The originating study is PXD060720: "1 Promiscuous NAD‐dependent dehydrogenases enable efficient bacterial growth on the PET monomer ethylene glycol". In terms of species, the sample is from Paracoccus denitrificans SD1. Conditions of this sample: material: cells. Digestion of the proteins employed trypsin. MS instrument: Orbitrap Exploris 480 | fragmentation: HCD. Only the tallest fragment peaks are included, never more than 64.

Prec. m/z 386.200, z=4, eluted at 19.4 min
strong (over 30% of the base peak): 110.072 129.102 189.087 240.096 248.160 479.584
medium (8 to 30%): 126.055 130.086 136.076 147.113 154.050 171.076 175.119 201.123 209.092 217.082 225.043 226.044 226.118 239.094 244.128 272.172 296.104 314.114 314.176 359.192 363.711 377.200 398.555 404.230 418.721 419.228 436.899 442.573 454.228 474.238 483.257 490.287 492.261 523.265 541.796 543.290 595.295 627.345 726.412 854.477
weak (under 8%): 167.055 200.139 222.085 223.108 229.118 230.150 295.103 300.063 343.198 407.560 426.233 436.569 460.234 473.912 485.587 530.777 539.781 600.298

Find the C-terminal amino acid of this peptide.
Lysine [K].

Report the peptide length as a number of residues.
Its length is 13 residues.

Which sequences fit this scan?
SEDKVEQVHLETK
Reliability: 0.99

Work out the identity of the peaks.
H immonium 110.072
y1-H2O 129.102
y1-NH3 130.086
y1 147.113
a2 189.087
int VE-CO 201.123
b2 217.082
int VE 229.118
y2-H2O 230.150
int DK 244.128
y2 248.160
y5^2 314.176
int DKV 343.198
y3-H2O 359.192
y6^2 363.711
y3 377.200
y10^3 404.230
y7-NH3^2 419.228
y11^3 442.573
y8-H2O^2 483.257
y12^3 485.587
y4 490.287
y8^2 492.261
y9^2 541.796
y5 627.345
y6 726.412
y7 854.477

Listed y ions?
y1, y2, y3, y4, y5, y6, y7, y8, y9, y10, y11 and y12.

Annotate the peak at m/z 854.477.
Ion y7 is the peak at m/z 854.477: the last 7 residues (QVHLETK), charge 1+.

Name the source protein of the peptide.
Elongation factor P (efp, A1B5N3), residues 58 to 70.